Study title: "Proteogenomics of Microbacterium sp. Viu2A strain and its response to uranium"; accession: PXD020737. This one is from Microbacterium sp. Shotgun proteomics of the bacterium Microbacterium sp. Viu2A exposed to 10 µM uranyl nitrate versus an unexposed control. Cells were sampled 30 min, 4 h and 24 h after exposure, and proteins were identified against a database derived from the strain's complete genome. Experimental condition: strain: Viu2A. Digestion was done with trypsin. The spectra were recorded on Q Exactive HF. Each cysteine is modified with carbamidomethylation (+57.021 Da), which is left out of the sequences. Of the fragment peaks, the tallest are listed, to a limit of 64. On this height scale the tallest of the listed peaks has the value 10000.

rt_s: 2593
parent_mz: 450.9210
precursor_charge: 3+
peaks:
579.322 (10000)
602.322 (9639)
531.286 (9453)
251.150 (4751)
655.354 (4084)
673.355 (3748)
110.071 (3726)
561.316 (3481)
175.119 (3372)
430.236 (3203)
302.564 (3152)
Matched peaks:
175.12 y(1)
430.24 y(4)
531.29 y(5)
602.32 y(6)
673.36 y(7)
251.15 b(2)
579.32 b(6)
655.35 y(7)-18
561.32 b(6)-18
110.07 immonium H
First choice: HLLGASVAATGTPR
Chance of being right: 99%
Precursor error: -0.3 ppm
Bonds covered: 7 of 13
From protein: Bifunctional enzyme IspD/IspF (ispDF, A0AAD3ZZ30)
Residues: 228-241
Observed mass: 1349.741 Da